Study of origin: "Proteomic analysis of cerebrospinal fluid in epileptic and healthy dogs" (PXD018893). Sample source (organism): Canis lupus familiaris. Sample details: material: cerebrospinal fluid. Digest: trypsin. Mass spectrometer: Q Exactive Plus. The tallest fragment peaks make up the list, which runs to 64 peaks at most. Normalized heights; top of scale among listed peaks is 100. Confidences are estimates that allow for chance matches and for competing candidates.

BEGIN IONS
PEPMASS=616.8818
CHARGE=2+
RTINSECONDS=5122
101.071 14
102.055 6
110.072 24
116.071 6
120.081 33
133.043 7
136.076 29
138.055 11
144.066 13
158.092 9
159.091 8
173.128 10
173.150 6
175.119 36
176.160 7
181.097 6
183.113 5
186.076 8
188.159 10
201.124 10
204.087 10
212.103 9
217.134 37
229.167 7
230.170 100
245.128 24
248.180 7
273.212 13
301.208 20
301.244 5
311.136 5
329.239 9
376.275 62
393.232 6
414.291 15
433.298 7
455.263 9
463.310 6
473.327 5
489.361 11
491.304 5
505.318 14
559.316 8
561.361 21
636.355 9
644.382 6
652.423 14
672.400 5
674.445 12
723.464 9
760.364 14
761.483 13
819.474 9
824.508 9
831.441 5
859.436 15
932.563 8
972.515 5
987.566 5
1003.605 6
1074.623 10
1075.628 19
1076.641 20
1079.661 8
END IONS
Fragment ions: immonium F at 120.08, y1-NH3 at 158.09, y1 at 175.12, cleaved tag at 230.17, a1 at 273.21, b1 at 301.21, b2 at 414.29, y4-NH3 at 455.26, y5 at 559.32, b3 at 561.36, y6 at 672.40, b4 at 674.45, b5 at 761.48, y7 at 819.47, y8 at 932.56
Top hit: (tmt)-ALFISPTVR - 99%
Theoretical neutral mass: 1231.7491 Da
Precursor mass error: -0.1 ppm
Explained intensity: 35%
Termini: one end was not made by the enzyme
Residues the ladder does not order: P6-V8